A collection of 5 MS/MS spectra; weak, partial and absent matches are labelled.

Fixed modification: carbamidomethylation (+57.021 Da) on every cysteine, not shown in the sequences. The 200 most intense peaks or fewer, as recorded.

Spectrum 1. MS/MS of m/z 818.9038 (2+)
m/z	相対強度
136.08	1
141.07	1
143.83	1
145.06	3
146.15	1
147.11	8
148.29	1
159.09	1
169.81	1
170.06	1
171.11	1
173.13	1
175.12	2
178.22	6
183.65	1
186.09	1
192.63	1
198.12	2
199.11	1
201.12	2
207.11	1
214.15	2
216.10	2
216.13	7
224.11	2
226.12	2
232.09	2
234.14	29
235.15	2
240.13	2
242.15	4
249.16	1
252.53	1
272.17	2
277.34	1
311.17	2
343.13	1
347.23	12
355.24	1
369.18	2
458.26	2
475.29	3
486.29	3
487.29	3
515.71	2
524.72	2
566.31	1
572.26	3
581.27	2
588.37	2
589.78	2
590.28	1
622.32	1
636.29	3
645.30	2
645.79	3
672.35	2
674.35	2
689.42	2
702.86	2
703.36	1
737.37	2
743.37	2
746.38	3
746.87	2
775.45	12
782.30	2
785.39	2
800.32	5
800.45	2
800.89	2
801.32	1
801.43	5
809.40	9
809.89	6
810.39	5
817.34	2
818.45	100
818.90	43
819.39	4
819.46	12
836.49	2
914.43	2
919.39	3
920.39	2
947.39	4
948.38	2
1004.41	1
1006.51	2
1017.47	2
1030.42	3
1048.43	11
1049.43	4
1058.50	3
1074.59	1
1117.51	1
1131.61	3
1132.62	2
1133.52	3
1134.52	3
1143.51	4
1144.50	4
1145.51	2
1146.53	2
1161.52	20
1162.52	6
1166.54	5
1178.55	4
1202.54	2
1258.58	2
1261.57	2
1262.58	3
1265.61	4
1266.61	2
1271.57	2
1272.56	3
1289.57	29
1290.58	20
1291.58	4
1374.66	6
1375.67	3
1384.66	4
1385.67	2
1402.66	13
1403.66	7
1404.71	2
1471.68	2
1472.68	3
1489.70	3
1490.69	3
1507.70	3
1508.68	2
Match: SFLQITY(ph)ISQ(deam)IN(deam)K (prob. 99%)
Elemental formula: C72H114N15O26P; Explained intensity: 33%; Bonds covered: 10 of 12; Neutral mass: 1635.793 Da; Residues whose order the peaks leave open: Y7-S9
Annotated peaks:
- y10+, 1289.57
- y10+ isotope, 1290.58
- y9+, 1161.52
- y11+, 1402.66
- y12++, 775.45
- y8+, 1048.43
- precursor-H2O++, 809.40
- y1+, 147.11
- y11+ isotope, 1403.66
- y9+ isotope, 1162.52
- y9-NH3+, 1144.50
- y7+, 947.39
- y11-H2O+, 1384.66
- y9-H2O+, 1143.51
- y8+ isotope, 1049.43
- b12+, 1490.69
- y4-H2O+, 486.29
- b9+, 1133.52
- y10-H2O++, 636.29
- y10++, 645.79
- y8-H2O+, 1030.42
- b12-H2O+, 1472.68
- b10+, 1262.58
- b5-NH3+, 572.26
- b11+, 1375.67
- y10-NH3+, 1272.56
- y9-NH3+ isotope, 1145.51
- b4-H2O+, 458.26
- y10-H2O+, 1271.57
- b6-H2O+, 672.35
- y9++, 581.27
- y8++, 524.72
- y7+ isotope, 948.38
- a2+, 207.11

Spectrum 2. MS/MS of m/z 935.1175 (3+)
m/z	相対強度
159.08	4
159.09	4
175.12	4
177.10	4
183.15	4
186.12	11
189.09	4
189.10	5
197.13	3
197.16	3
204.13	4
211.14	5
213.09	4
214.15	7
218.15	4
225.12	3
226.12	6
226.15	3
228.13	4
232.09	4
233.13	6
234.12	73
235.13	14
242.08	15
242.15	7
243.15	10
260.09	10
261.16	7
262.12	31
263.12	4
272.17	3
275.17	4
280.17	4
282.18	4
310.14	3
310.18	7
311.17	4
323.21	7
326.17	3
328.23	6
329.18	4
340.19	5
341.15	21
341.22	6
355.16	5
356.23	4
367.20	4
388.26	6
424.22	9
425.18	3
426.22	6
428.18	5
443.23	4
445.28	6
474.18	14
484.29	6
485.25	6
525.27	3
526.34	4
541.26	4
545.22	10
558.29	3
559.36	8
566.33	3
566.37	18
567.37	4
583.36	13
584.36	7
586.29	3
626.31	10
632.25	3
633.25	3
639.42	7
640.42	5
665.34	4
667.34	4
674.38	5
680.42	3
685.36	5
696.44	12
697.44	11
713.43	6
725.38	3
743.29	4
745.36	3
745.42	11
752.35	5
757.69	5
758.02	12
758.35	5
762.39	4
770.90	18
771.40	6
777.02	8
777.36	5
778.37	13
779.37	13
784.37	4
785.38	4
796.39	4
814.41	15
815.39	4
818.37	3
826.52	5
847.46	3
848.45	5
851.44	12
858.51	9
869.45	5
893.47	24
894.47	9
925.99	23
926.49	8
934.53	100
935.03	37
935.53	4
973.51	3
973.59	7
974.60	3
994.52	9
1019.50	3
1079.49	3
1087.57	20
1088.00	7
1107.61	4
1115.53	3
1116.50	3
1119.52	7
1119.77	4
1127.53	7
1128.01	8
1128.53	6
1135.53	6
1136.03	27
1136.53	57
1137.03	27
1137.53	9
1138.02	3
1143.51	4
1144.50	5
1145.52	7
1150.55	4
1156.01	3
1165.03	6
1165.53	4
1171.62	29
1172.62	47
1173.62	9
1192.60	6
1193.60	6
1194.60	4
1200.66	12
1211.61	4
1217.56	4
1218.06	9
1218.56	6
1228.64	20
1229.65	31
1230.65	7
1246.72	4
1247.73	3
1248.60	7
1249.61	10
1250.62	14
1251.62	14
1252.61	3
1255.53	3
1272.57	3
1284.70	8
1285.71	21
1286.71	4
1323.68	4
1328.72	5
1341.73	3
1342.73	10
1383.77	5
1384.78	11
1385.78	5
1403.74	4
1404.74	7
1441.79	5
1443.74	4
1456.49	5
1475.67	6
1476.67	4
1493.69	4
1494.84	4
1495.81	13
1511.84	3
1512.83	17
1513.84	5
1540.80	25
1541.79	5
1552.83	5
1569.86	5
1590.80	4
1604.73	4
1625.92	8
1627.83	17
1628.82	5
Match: no peptide assigned
Neutral mass: 2802.331 Da

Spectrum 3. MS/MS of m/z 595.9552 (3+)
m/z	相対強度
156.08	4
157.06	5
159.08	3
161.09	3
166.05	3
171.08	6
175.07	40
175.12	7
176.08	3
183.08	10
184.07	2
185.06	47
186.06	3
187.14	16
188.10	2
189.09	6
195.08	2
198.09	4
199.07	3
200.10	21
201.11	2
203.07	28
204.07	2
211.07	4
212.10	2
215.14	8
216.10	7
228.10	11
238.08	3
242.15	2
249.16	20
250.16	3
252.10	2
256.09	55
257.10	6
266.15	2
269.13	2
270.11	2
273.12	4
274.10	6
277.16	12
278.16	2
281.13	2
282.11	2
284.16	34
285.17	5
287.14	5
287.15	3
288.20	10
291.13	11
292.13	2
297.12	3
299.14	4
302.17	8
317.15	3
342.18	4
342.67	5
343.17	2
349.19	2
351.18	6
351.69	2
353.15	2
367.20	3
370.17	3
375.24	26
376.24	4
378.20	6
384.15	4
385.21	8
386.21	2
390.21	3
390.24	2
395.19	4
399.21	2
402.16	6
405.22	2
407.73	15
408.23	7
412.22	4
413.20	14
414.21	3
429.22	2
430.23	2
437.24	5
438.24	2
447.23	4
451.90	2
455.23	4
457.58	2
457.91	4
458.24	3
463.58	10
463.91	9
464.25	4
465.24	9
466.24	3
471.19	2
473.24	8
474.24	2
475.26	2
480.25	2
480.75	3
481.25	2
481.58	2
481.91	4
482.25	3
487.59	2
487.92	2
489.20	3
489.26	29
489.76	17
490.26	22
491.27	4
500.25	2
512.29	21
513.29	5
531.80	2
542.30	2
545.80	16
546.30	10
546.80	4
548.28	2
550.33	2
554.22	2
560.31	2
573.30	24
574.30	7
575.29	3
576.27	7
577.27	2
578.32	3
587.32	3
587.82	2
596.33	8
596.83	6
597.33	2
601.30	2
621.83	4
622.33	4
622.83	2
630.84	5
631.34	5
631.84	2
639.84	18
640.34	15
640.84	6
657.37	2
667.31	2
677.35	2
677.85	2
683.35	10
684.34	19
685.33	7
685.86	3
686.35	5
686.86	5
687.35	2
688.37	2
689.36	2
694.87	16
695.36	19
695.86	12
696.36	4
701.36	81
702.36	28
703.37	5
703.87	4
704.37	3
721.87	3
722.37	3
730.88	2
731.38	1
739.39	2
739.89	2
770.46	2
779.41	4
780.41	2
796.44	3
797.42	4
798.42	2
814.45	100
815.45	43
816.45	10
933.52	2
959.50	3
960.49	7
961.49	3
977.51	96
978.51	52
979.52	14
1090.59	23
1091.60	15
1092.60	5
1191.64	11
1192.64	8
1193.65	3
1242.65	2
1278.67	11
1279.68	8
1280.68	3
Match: unassigned
Neutral mass: 1784.844 Da

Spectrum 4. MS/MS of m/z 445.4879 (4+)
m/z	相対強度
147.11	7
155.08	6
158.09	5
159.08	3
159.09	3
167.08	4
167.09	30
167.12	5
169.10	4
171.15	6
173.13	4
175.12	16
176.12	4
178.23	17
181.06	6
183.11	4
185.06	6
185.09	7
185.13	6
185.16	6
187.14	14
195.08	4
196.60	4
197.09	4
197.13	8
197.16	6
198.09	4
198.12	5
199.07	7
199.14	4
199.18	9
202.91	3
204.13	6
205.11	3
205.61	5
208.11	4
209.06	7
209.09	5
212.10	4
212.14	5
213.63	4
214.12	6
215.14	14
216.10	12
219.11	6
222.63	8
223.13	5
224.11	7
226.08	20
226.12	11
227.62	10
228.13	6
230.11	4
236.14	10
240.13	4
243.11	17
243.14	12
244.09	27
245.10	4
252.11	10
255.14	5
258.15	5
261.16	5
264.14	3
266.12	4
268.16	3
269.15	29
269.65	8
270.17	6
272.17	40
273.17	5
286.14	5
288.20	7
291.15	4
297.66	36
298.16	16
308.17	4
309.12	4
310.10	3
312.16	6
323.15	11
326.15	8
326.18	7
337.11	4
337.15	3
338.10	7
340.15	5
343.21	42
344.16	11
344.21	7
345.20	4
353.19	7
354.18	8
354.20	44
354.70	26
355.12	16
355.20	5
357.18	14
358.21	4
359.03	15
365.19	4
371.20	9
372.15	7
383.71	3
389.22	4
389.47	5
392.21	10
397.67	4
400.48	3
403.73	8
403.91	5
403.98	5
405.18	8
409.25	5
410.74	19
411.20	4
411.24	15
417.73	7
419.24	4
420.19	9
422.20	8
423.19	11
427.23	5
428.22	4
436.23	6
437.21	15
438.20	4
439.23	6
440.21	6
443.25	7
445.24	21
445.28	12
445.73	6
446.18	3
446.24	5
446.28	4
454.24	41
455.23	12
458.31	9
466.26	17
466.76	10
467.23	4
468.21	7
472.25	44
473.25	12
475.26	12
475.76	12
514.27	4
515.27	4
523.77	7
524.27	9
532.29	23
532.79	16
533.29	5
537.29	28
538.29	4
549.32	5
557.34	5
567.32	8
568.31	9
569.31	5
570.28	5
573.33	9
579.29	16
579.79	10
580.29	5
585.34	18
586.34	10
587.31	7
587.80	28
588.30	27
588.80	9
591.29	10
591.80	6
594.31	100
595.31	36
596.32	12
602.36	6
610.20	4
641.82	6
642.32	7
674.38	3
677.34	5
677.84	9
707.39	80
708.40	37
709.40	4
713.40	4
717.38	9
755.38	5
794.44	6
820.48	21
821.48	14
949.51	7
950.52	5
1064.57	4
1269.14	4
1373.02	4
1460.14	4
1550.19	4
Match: none found
Neutral mass: 1777.922 Da

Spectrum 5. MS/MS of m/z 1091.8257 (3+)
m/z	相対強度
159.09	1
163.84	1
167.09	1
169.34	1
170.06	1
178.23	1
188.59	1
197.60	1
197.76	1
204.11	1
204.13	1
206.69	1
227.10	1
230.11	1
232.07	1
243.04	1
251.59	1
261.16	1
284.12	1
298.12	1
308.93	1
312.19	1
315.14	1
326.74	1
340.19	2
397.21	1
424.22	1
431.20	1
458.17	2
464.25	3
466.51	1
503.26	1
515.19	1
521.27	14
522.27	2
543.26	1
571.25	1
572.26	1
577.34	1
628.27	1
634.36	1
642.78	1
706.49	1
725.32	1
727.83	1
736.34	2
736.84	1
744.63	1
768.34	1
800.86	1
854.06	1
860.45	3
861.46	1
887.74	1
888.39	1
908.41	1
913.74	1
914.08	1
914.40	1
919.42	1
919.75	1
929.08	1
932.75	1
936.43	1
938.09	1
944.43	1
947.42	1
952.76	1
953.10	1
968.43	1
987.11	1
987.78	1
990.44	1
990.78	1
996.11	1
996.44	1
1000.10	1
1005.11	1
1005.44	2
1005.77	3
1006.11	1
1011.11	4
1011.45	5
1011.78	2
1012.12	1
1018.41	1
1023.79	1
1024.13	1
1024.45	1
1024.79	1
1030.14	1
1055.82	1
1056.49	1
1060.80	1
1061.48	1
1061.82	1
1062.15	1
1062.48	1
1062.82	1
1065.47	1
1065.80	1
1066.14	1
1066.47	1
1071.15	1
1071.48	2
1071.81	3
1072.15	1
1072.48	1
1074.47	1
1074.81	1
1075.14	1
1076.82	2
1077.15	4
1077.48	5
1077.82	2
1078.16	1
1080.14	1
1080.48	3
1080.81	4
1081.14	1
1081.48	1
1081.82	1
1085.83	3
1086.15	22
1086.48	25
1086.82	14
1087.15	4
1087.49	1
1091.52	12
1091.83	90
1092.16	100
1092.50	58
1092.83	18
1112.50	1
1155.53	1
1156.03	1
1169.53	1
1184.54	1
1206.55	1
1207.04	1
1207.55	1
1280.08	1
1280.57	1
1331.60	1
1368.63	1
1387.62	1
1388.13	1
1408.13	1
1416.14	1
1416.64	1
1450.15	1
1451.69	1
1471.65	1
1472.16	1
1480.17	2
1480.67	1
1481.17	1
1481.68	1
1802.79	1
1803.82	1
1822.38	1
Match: none found
Neutral mass: 3272.455 Da

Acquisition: Material from Plasmodium berghei anka was analysed. Fragment tolerance: 0.5 m/z.